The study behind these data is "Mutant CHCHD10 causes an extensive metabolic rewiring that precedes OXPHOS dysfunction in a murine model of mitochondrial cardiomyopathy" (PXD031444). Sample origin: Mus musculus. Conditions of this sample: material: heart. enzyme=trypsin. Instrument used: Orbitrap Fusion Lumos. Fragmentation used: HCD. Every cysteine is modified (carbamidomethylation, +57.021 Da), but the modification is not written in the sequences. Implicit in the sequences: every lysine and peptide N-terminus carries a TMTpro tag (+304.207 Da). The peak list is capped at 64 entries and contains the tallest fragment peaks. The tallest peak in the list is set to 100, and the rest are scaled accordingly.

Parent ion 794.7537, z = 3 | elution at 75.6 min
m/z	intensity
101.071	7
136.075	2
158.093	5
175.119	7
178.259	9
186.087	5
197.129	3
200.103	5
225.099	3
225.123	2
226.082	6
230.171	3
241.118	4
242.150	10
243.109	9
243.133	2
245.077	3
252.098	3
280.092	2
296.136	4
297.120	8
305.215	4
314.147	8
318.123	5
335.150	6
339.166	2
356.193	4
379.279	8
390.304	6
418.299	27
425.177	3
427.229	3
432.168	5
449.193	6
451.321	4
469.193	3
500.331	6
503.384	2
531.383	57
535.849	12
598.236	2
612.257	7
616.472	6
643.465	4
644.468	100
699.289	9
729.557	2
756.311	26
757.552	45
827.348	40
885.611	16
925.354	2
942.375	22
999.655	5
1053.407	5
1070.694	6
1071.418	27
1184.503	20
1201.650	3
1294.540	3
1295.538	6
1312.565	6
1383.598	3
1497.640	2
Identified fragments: 175.12 -> y1, 335.15 -> y2, 449.19 -> y3, 225.10 -> y3^2, 612.26 -> y4, 699.29 -> y5, 756.31 -> y6, 827.35 -> y7, 942.38 -> y8, 1071.42 -> y9, 1184.50 -> y10, 1312.57 -> y11, 1383.60 -> y12, 1497.64 -> y13, 418.30 -> b1, 531.38 -> b2, 644.47 -> b3, 757.55 -> b4, 885.61 -> b5, 999.66 -> b6, 1070.69 -> b7, 158.09 -> y1-17, 318.12 -> y2-17, 432.17 -> y3-17, 925.35 -> y8-17, 1053.41 -> y9-18, 1294.54 -> y11-18, 1295.54 -> y11-17, 390.30 -> a1, 503.38 -> a2, 616.47 -> a3, 729.56 -> a4, 186.09 -> int NA, 200.10 -> int AQ, 225.12 -> int LE-18, 242.15 -> int IQ, 243.11 -> int QN, 243.13 -> int LE, 245.08 -> int ED, 314.15 -> int QNA, 356.19 -> int IQN, 427.23 -> int IQNA, 101.07 -> Q immonium, 136.08 -> Y immonium, 305.22 -> cleaved tag
Peptide matches: {"ILIIQNAQLEDAGSYNCR": 0.99}
Formula: C96[13C]7H169N27[15N]2O33S
Monoisotopic mass: 2381.2334 Da
Precursor mass error: +2.5 ppm
Bond coverage: 17 of 17
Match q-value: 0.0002
Protein match: Titin (Ttn, A2ASS6)
Residues: 14307-14324
Taxon: Mus musculus
Neutral mass: 2381.239 Da